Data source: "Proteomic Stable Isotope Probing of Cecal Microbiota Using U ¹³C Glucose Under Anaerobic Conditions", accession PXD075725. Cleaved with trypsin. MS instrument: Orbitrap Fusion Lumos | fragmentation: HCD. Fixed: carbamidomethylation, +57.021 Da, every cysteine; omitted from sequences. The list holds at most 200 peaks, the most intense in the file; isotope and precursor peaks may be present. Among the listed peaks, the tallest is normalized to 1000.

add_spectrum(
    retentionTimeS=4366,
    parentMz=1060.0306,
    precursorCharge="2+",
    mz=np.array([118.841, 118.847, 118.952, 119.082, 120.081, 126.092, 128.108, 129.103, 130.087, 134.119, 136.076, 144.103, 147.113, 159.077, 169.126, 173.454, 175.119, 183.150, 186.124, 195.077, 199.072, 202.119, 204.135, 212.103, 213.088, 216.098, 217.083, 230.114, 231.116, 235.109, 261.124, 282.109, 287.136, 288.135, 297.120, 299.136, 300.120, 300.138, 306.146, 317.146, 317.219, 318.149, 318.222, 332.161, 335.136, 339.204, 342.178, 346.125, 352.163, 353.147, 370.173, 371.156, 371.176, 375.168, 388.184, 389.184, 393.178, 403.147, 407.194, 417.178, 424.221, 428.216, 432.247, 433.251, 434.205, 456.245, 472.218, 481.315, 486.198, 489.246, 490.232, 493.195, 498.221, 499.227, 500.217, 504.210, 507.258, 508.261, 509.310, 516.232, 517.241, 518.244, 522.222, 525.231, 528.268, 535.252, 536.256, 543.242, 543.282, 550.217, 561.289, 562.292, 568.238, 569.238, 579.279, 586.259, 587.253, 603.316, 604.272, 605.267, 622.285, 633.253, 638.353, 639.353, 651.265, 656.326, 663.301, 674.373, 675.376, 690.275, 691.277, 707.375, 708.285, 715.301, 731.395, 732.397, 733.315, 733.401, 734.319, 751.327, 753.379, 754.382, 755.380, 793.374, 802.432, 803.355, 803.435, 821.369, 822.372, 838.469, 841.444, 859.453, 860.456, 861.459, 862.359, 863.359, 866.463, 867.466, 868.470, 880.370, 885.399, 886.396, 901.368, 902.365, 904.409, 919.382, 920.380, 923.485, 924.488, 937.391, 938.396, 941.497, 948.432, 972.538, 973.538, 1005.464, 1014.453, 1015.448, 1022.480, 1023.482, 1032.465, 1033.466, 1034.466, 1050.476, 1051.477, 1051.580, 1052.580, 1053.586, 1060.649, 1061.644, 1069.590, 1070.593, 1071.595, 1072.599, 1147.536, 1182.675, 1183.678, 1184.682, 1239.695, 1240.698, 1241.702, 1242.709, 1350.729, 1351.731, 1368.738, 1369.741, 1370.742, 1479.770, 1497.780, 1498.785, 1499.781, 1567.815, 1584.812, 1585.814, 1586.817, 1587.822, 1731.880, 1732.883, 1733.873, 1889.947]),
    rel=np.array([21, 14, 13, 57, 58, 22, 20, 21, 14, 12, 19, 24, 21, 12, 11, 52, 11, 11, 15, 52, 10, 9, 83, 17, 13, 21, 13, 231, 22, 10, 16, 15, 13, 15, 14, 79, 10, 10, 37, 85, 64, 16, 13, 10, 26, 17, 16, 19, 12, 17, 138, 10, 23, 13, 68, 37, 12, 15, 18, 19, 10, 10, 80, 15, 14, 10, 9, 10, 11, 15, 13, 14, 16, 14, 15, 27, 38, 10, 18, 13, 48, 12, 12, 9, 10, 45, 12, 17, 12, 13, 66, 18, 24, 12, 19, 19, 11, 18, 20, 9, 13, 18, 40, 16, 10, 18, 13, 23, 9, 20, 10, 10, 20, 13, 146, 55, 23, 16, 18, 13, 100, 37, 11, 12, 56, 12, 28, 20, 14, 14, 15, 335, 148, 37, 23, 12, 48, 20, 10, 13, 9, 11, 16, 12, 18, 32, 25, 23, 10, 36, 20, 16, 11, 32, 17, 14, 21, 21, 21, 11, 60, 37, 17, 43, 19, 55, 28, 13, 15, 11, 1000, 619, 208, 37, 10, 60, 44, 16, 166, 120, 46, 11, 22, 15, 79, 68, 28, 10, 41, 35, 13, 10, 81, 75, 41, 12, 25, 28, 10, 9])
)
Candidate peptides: no confident match
Precursor neutral mass: 2118.047 Da